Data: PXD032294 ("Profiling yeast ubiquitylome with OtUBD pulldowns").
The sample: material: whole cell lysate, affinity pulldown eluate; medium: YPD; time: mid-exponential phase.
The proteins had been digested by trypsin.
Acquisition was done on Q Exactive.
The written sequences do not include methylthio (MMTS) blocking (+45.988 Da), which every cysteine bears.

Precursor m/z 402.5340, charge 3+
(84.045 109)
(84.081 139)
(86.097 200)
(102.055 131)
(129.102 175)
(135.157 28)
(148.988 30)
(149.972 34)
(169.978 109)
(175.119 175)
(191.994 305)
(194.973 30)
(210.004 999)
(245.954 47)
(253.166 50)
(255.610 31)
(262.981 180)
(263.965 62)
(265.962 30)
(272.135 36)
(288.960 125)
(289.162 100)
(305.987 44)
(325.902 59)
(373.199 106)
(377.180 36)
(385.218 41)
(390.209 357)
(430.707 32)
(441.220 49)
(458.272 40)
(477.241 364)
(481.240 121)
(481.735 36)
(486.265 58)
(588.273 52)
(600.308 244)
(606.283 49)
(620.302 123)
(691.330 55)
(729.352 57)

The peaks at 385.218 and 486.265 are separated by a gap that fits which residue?
Here the gap is 101.047, a match for threonine (T) with its residue mass of 101.048.

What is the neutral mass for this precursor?
The neutral mass is 1204.580 Da, from (m/z − 1.00728) × 3.

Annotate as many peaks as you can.
y1 +R at 175.119, y2 +N at 289.162, y3 +T at 390.209, y4 +S at 477.241, y5 +E at 606.283, b3 +LRD at 385.218, b4 +T at 486.265, b5 +N at 600.308, b6 +E at 729.352, y2-NH3 at 272.135, y5-H2O at 588.273, b2-NH3 at 253.166, a4 at 458.272, immonium E-H2O at 84.045, immonium L/I at 86.097, immonium E at 102.055

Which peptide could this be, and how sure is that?
LRDTNESTNR
Estimated confidence: 99%

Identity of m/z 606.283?
The signal at m/z 606.283 is annotated y5: the last 5 residues (ESTNR), charge 1+.

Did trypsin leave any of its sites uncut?
Missed cleavages: 1; C-terminal to R2.

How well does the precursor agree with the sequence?
The m/z should be 402.5338 in theory, so the error is +0.5 ppm.